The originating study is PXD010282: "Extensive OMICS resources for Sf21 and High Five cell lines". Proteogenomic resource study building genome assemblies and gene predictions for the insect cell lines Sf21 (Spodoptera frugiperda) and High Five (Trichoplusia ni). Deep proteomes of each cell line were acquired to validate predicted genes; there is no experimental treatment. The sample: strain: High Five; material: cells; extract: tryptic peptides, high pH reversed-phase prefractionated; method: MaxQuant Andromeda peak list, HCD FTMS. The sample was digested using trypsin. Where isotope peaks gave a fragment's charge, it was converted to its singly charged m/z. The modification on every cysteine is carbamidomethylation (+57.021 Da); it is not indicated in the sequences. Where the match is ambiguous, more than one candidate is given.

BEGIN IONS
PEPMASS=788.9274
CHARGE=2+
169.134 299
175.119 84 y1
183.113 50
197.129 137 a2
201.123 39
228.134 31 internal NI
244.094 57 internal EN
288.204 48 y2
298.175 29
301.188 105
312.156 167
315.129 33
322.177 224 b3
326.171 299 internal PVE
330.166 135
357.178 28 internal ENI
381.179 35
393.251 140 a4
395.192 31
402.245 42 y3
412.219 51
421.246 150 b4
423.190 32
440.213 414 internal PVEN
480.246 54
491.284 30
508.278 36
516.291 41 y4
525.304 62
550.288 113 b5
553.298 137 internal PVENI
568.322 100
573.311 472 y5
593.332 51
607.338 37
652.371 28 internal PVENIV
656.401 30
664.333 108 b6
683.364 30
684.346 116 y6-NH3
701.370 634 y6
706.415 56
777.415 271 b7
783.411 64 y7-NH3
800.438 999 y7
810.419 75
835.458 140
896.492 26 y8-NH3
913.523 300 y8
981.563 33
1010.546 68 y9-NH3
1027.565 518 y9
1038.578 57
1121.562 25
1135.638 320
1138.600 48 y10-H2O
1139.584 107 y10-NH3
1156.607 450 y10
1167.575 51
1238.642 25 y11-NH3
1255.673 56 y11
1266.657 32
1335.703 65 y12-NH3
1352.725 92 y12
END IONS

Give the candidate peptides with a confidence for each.
[-17.0265]-QLPVENIVQGNNLR [firm]

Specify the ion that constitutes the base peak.
At m/z 800.438: y7, corresponding to the last 7 residues (VQGNNLR), charge 1+.

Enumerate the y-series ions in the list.
y1, y2, y3, y4, y5, y6, y7, y8, y9, y10, y11 and y12.

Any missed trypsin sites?
Count: 0.

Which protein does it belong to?
Piwi-like protein Siwi (LOC113497222, A0A7E5VWI4, Trichoplusia ni), residues 496 to 509.